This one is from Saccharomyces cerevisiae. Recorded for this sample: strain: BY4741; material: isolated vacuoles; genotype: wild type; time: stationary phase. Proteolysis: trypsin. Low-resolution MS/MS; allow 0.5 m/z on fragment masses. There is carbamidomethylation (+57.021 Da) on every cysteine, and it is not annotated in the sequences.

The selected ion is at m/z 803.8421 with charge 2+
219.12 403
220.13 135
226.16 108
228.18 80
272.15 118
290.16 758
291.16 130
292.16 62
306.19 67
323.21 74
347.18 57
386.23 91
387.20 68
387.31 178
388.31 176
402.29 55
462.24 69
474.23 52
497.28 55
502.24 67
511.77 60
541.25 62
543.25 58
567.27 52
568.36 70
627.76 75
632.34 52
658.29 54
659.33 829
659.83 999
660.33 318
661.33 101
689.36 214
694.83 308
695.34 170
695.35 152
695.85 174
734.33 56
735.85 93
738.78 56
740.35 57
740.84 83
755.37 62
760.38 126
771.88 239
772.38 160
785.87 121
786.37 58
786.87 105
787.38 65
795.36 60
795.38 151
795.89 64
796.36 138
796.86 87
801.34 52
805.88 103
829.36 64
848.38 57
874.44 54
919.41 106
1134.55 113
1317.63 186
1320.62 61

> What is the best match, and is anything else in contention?
M(+15.99)AAPSSDGNAGDDNLR
Est. probability: 0.99

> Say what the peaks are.
402.29 y3, 632.34 y5, 689.36 y6, 760.38 y7, 874.44 y8, 567.27 y11(2+), 1317.63 y13, 659.33 y13(2+), 694.83 y14(2+), 219.12 b2, 290.16 b3, 387.31 b4, 474.23 b5, 272.15 b3-H2O, 543.25 b6-H2O, 658.29 b7-H2O, 829.36 b9-H2O

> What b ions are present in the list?
b2, b3, b4 and b5.

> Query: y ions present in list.
y3, y5, y6, y7, y8, y11, y13 and y14.

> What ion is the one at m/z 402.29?
At m/z 402.29: y3, corresponding to the last 3 residues (NLR), charge 1+.